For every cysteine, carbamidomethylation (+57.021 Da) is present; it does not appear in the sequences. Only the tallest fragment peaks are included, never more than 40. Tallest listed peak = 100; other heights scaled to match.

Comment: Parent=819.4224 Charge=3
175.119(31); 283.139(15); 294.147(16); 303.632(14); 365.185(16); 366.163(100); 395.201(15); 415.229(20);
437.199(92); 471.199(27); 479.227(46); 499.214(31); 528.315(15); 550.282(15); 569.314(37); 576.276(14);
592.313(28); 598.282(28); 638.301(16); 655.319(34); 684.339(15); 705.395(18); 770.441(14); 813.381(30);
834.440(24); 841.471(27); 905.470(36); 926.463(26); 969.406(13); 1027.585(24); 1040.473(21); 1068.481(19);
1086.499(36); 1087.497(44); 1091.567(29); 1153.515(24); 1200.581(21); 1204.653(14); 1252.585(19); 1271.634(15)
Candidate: LAPANGMPTGENVISVAELINAM(+15.99)K
Probability: 90%
PTMs: oxidation on M23
Molecular formula: C105H178N28O35S2
Theoretical neutral mass: 2455.2451 Da
Error: +0.1 ppm
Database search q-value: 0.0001
Source protein: Mitochondrial proton/calcium exchanger protein (LETM1, O95202)
Protein's organism: Homo sapiens
Measured neutral mass: 2455.245 Da
Residues whose order the peaks leave open: L1-M7, P8-N12, S15-V16, M23-K24
Peak labels: {"int(PAN)": 283.139, "y_2": 294.147, "y_3": 365.185, "y_4-CH4SO": 415.229, "int(PANGM)": 471.199, "y_4": 479.227, "int(PTGEN)": 499.214, "y_5-CH4SO": 528.315, "y_5": 592.313, "int(PTGENV)": 598.282, "b_7-NH3": 638.301, "b_7": 655.319, "y_6": 705.395, "y_7-CH4SO": 770.441, "y_7": 834.440, "y_8-CH4SO": 841.471, "y_8": 905.470, "y_10": 1091.567, "b_12": 1153.515, "y_11": 1204.653, "b_13": 1252.585}

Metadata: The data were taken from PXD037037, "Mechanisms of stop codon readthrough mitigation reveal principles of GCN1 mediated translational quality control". Species listed for the study: Caenorhabditis elegans and Homo sapiens. The sample was digested using trypsin. Data were collected with HCD fragmentation on Q Exactive HF.